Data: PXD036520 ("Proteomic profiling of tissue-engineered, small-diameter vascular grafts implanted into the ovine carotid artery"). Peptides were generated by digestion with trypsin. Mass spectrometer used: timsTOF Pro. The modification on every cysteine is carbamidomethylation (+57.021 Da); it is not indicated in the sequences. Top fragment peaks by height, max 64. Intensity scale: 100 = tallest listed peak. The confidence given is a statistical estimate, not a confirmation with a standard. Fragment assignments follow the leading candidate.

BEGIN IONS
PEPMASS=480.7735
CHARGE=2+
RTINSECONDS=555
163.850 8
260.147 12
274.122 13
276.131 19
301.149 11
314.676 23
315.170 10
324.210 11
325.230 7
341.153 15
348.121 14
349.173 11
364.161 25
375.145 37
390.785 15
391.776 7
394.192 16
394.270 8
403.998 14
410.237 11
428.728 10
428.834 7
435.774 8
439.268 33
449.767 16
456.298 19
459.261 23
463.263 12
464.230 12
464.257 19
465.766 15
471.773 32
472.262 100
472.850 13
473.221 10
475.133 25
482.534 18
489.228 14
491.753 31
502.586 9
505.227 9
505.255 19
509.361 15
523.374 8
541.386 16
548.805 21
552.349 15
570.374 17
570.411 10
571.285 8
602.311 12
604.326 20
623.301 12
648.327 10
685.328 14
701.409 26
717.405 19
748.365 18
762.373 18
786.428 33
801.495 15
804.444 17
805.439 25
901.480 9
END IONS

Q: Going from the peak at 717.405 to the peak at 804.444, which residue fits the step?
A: With a residue mass of 87.032, serine (S) matches the gap of 87.039.

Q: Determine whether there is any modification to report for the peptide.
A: Nope.

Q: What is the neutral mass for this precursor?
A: Evaluating 2 × (m/z − 1.00728) gives 959.532 Da.

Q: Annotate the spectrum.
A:
y3-NH3: 375.145
b4-NH3: 439.268
b4: 456.298
precursor-H2O++: 471.773
precursor-NH3++: 472.262
y4: 505.255
b5-NH3: 552.349
y5: 604.326
y6: 717.405
b7: 786.428
y7: 804.444

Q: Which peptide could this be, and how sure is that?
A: RSLVICGR (99%)

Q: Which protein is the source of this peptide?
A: Fibulin-2 (JEQ12_008603, A0A836CUC9), residues 863 to 870 (other genes whose proteins hold it: 1).

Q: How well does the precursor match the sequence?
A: Calculated m/z: 480.7740; error: -1.1 ppm.

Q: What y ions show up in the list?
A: y4, y5, y6 and y7.

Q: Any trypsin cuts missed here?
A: 1, located after R1.